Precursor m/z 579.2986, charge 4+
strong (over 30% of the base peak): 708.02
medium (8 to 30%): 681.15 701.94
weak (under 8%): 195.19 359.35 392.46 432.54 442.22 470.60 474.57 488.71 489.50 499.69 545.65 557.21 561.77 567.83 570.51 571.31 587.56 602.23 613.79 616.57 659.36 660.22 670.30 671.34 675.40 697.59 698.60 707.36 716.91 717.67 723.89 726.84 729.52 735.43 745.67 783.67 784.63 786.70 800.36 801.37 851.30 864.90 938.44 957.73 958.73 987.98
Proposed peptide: GHPGTHEFLLLDDGKWQHVK [99%]
Elemental formula: C106H156N30O29
Theoretical neutral mass: 2313.1654 Da
Mass error: -0.1 ppm
Share of listed intensity explained: 3%
Protein's organism: Selaginella moellendorffii
Order not fixed by the main ion series: G1-H2, P3-D12, G14-K20
Annotation: 716.91 -> b13^2+ | 659.36 -> b12^2+ | 195.19 -> b2

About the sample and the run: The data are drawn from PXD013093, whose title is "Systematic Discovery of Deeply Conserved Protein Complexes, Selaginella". The sample was obtained from Selaginella moellendorffii. The sample: run type: fraction series; material: green tissue; extract: native protein extract, size exclusion chromatography; fraction: SEC fraction 26. The enzyme used for digestion was trypsin. The measurements were made on Orbitrap Fusion Lumos. Expect fragment mass errors of up to 0.5 m/z.